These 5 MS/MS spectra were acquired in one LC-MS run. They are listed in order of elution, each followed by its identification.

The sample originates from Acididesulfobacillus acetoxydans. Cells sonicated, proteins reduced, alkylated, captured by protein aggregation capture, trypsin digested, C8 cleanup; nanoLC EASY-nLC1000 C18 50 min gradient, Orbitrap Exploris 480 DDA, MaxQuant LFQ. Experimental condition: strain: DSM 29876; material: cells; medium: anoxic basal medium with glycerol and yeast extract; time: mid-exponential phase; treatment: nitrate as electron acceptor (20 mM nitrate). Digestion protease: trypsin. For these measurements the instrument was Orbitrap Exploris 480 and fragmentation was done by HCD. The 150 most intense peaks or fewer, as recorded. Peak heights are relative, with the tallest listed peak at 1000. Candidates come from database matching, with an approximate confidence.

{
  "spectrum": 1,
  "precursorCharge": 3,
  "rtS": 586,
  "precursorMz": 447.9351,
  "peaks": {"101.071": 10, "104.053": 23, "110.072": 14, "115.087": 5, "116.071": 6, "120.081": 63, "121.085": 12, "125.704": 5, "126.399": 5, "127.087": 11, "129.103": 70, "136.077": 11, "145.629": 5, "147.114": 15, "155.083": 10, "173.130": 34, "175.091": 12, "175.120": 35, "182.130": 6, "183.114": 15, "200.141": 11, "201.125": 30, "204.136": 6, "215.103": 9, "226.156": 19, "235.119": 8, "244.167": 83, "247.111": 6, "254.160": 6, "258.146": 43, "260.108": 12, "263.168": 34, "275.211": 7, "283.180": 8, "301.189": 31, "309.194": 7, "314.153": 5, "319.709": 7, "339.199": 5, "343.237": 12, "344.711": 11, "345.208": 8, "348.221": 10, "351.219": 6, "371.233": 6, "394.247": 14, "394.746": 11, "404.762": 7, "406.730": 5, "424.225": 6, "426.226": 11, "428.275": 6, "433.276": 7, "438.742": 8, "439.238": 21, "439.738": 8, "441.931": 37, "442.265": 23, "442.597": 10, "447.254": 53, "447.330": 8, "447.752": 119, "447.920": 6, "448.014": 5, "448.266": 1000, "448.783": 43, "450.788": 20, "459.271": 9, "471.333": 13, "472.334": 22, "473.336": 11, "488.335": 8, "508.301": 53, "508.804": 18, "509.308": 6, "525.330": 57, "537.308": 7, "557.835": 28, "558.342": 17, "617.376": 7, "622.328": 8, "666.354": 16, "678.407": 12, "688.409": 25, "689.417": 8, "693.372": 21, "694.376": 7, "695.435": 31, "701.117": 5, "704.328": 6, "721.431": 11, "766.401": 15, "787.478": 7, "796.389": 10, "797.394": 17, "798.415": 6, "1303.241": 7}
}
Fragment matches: 175.120 = y1, 488.335 = y4, 617.376 = y5, 309.194 = y5^2, 688.409 = y6, 344.711 = y6^2, 787.478 = y7, 394.247 = y7^2, 450.788 = y8^2, 508.301 = y9^2, 557.835 = y10^2, 424.225 = b4-H2O, 537.308 = b5-H2O, 101.071 = a1, 200.141 = a2, 441.931 = precursor-H2O^3, 394.746 = y7^2 isotope, 442.265 = precursor-H2O^3 isotope, 442.597 = precursor-H2O^3 2nd isotope, 508.804 = y9^2 isotope, 509.308 = y9^2 2nd isotope, 558.342 = y10^2 isotope, 689.417 = y6 isotope
Best match: QVVDLVAEKKGR
Conf.: confident, 99%
Explained intensity: 14% | Taxon: Acididesulfobacillus acetoxydans | Stretches of unproven order: Q1-V2, K9-G11
Probably co-isolated: SLGLPPRR (2+), giving 201.125 = b2, 258.146 = b3, 371.233 = b4, 428.275 = y3, 525.330 = y4, 695.435 = y6

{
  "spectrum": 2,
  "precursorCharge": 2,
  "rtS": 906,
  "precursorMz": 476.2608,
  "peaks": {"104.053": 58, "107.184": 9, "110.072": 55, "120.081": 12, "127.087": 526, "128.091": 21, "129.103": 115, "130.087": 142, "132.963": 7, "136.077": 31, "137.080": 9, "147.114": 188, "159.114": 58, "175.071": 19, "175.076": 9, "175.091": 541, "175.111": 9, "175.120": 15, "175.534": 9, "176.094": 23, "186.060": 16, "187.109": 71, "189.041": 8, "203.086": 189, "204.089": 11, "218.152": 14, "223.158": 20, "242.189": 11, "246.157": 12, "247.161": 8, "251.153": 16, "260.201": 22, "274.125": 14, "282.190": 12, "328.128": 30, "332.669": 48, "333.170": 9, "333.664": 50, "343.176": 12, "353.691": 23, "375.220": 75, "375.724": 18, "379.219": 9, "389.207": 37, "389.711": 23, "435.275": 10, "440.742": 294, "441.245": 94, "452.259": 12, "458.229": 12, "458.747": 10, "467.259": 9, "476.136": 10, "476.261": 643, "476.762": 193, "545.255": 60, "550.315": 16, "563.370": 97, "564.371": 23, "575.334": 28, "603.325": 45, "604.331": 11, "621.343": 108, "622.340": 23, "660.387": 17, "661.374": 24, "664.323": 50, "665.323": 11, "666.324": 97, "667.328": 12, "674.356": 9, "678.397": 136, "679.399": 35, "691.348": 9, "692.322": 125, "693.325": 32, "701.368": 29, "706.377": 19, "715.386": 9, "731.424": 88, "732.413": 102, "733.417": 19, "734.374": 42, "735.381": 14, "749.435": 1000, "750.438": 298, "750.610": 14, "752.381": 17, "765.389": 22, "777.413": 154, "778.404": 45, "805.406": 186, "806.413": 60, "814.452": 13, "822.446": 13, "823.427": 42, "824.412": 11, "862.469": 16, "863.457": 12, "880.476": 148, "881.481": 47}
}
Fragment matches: 147.114 = y1, 260.201 = y2, 563.370 = y4, 282.190 = y4^2, 678.397 = y5, 749.435 = y6, 375.220 = y6^2, 880.476 = y7, 440.742 = y7^2, 203.086 = b2, 274.125 = b3, 545.255 = b5, 692.322 = b6, 805.406 = b7, 129.103 = y1-H2O, 130.087 = y1-NH3, 242.189 = y2-H2O, 660.387 = y5-H2O, 661.374 = y5-NH3, 731.424 = y6-H2O, 732.413 = y6-NH3, 862.469 = y7-H2O, 863.457 = y7-NH3, 175.091 = a2, 664.323 = a6, 777.413 = a7, 467.259 = precursor-H2O^2, 476.261 = precursor^2, 343.176 = internal-ADR, 104.053 = immonium M, 120.081 = immonium F, 204.089 = b2 isotope, 375.724 = y6^2 isotope, 441.245 = y7^2 isotope, 476.762 = precursor^2 isotope, 564.371 = y4 isotope, 665.323 = a6 isotope, 679.399 = y5 isotope, 693.325 = b6 isotope, 733.417 = y6-NH3 isotope, 750.438 = y6 isotope, 806.413 = b7 isotope, 881.481 = y7 isotope
Best match: AMADRFLK
Conf.: confident, 99%
Explained intensity: 74% | Taxon: Acididesulfobacillus acetoxydans | Stretches of unproven order: none

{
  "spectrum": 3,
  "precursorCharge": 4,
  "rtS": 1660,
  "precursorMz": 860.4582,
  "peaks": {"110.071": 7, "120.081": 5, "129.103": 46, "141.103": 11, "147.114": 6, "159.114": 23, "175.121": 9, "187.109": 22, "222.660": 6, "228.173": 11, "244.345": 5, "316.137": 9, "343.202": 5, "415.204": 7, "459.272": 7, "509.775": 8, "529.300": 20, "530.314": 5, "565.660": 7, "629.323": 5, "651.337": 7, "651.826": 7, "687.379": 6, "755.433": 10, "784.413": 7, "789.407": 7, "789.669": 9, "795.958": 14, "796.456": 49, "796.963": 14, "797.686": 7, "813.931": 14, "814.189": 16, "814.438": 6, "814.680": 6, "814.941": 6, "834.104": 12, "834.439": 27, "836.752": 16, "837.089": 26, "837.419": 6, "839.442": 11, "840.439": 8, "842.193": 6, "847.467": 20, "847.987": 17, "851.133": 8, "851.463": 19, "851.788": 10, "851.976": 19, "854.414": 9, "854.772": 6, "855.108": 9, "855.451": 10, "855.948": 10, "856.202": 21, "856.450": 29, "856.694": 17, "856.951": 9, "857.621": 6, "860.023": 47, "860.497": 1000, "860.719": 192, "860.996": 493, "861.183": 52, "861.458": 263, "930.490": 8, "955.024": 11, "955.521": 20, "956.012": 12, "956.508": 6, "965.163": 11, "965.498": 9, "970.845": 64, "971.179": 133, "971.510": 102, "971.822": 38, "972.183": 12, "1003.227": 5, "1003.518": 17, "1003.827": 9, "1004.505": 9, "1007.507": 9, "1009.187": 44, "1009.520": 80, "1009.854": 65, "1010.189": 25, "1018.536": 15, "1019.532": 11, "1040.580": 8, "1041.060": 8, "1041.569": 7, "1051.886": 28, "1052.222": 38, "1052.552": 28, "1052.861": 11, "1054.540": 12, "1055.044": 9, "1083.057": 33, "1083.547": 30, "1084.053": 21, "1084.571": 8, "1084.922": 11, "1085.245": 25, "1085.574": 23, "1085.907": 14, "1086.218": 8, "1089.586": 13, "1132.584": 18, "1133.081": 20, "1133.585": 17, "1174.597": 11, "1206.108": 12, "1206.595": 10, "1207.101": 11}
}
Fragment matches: 175.121 = y1, 222.660 = y3^2, 687.379 = y6, 847.467 = y15^2, 955.024 = y17^2, 1041.060 = y19^2, 851.133 = y23^3, 970.845 = y26^3, 1009.187 = y27^3, 1051.886 = y28^3, 1084.922 = y29^3, 813.931 = y29^4, 187.109 = b2, 529.300 = b5, 629.323 = b11^2, 1003.518 = y18-H2O^2, 1083.057 = y20-NH3^2, 1054.540 = b20-H2O^2, 159.114 = a2, 856.202 = precursor-NH3^4, 343.202 = internal-VKD, 110.071 = immonium H, 120.081 = immonium F, 814.189 = y29^4 isotope, 814.438 = y29^4 2nd isotope, 851.463 = y23^3 isotope, 856.450 = precursor-NH3^4 isotope, 856.694 = precursor-NH3^4 2nd isotope, 856.951 = precursor-NH3^4 3rd isotope, 955.521 = y17^2 isotope, 971.179 = y26^3 isotope, 971.510 = y26^3 2nd isotope, 1009.520 = y27^3 isotope, 1009.854 = y27^3 2nd isotope, 1010.189 = y27^3 3rd isotope, 1041.569 = y19^2 isotope, 1052.222 = y28^3 isotope, 1052.552 = y28^3 2nd isotope, 1055.044 = b20-H2O^2 isotope
Best match: SVVKDPFDRVNTGDNTPAVIHYNIVAGDRIR
Conf.: probable, 90%
Explained intensity: 25% | Taxon: Acididesulfobacillus acetoxydans | Stretches of unproven order: S1-V2, P6-D8, R9-N11, G13-D14, N15-T16, P17-V25, A26-D28, R29-I30

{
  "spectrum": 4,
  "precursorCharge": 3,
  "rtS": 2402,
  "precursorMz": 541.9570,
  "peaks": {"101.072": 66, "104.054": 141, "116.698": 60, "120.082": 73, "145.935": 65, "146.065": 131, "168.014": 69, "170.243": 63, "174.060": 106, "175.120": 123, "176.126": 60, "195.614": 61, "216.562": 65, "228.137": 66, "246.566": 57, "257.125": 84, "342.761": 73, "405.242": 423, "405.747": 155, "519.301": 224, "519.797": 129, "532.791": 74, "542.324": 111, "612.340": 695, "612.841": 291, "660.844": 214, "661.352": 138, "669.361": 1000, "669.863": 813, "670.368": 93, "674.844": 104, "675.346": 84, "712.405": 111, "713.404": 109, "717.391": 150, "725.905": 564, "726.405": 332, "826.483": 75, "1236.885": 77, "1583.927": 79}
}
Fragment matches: 175.120 = y1, 405.242 = y6^2, 519.301 = y8^2, 612.340 = y9^2, 669.361 = y10^2, 725.905 = y11^2, 174.060 = b1, 660.844 = y10-NH3^2, 717.391 = y11-NH3^2, 146.065 = a1, 228.137 = internal-IN, 104.054 = immonium M, 405.747 = y6^2 isotope, 612.841 = y9^2 isotope, 669.863 = y10^2 isotope, 670.368 = y10^2 2nd isotope, 726.405 = y11^2 isotope
Best match: [Acetyl]-MINWLDERLHVR
Conf.: confident, 99%
Explained intensity: 75% | Taxon: Acididesulfobacillus acetoxydans | Stretches of unproven order: L5-D6, E7-V11

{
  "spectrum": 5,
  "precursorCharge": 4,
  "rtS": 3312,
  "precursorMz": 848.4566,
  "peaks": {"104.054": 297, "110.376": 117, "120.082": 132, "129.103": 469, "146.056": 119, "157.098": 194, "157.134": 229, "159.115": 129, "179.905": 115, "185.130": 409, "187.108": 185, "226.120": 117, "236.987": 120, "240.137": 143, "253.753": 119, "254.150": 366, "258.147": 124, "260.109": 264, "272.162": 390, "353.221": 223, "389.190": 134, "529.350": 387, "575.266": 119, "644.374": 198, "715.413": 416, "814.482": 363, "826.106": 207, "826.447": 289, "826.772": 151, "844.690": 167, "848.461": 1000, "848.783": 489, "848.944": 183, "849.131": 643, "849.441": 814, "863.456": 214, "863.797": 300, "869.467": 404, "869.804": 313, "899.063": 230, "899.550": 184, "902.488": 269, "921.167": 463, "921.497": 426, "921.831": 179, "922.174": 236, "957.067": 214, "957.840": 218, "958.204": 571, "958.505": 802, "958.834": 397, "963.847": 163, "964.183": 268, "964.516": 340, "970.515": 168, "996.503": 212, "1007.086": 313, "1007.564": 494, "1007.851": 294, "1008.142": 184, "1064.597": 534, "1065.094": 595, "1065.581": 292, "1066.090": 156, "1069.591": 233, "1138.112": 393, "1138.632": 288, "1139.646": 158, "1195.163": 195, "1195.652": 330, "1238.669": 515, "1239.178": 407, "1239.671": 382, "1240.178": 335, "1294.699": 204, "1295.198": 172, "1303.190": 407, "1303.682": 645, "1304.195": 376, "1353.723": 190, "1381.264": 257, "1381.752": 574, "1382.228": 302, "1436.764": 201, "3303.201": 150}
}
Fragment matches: 529.350 = y5, 644.374 = y6, 715.413 = y7, 814.482 = y8, 1007.086 = y18^2, 1064.597 = y19^2, 1138.112 = y20^2, 1195.163 = y21^2, 1238.669 = y22^2, 826.106 = y22^3, 1303.190 = y23^2, 921.167 = y25^3, 963.847 = y26^3, 185.130 = b2, 272.162 = b3, 1294.699 = y23-NH3^2, 1436.764 = y26-NH3^2, 254.150 = b3-H2O, 353.221 = b4-H2O, 157.134 = a2, 129.103 = internal-GV-CO, 157.098 = internal-GV, 159.115 = internal-SV-CO, 187.108 = internal-SV, 240.137 = internal-ASV-H2O, 258.147 = internal-ASV, 260.109 = internal-MQ, 389.190 = internal-ASVM, 104.054 = immonium M, 120.082 = immonium F, 826.447 = y22^3 isotope, 921.497 = y25^3 isotope, 921.831 = y25^3 2nd isotope, 964.183 = y26^3 isotope, 964.516 = y26^3 2nd isotope, 1065.094 = y19^2 isotope, 1239.178 = y22^2 isotope, 1239.671 = y22^2 2nd isotope, 1240.178 = y22^2 3rd isotope, 1295.198 = y23-NH3^2 isotope, 1303.682 = y23^2 isotope
Best match: IASVMQGVESNFDTDLFRPIIDKVADLAGIR
Conf.: probable, 90%
Explained intensity: 49% | Taxon: Acididesulfobacillus acetoxydans | Stretches of unproven order: I1-A2, V4-M5, G7-V8, T14-K23, L27-R31